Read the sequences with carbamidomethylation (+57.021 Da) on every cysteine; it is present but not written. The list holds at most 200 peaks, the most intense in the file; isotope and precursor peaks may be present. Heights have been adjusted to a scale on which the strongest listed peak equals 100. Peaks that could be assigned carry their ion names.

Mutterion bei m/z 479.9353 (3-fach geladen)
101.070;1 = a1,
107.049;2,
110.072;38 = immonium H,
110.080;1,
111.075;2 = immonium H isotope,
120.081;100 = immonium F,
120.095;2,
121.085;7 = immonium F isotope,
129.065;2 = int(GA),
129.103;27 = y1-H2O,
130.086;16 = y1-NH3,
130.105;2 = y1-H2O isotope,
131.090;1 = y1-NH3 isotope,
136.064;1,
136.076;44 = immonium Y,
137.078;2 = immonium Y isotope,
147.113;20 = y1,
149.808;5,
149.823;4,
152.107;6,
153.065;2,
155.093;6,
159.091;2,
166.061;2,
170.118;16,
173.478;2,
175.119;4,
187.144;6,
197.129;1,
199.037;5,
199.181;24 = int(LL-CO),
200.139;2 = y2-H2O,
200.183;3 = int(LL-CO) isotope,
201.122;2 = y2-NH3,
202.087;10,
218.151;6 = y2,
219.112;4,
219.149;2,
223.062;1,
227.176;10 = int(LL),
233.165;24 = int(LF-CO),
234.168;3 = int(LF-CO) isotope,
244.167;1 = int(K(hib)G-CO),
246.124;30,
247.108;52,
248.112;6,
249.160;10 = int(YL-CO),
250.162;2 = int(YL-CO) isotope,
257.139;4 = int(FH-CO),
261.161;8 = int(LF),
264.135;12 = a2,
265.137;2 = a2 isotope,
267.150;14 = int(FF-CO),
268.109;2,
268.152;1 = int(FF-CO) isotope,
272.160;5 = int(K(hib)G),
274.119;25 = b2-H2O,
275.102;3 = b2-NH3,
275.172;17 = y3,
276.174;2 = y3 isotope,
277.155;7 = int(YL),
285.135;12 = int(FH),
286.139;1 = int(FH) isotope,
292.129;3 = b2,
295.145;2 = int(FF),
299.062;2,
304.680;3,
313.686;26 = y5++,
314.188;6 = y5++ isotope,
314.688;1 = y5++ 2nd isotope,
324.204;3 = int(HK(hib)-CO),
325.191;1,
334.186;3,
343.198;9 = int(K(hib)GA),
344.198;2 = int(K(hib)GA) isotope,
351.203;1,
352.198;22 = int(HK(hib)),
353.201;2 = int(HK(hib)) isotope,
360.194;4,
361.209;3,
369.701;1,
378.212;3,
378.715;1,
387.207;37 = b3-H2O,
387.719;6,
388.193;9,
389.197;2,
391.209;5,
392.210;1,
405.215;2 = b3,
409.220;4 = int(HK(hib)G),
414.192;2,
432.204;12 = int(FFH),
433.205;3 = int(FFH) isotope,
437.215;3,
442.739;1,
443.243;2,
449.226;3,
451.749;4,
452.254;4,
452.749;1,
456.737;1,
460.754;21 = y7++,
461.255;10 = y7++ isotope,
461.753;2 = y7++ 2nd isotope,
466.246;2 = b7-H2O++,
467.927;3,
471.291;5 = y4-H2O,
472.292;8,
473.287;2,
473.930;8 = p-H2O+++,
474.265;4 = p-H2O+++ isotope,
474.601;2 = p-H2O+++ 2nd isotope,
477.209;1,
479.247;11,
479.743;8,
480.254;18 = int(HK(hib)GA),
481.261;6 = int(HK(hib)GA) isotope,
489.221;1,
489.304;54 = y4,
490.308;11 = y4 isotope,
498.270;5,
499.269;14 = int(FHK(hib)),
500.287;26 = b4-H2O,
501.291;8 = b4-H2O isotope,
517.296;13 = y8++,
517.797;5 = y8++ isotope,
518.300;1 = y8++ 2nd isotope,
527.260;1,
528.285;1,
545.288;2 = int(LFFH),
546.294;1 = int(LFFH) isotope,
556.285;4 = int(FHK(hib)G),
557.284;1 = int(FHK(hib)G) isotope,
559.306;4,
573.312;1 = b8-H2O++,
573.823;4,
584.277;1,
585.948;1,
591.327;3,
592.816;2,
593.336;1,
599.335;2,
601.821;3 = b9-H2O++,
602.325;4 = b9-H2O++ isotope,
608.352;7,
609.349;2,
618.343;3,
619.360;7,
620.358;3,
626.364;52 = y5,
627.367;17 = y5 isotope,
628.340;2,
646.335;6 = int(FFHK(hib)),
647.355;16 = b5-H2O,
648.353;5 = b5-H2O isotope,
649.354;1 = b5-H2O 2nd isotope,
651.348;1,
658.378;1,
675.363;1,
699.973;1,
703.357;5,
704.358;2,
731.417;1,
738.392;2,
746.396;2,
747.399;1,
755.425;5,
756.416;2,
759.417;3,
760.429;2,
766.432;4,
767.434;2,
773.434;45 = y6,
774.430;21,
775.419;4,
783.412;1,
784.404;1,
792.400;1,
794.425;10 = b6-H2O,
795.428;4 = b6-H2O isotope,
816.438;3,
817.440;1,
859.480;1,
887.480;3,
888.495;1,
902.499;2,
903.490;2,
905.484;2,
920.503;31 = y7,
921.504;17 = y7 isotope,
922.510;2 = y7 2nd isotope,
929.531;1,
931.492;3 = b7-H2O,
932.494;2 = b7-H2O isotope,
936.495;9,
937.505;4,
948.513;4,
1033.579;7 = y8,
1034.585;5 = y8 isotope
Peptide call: QYLLFFHK(hib)GAK
Probability: 0.90
Calculated mass: 1436.7816 Da
Bonds covered: 9 of 10
Taxon: Mus musculus
Stretches of unproven order: Q1-Y2

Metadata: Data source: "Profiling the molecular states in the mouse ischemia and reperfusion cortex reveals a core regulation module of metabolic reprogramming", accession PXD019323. Biological source: Mus musculus. The digest was prepared with trypsin. Recorded with HCD fragmentation (instrument: Q Exactive Plus).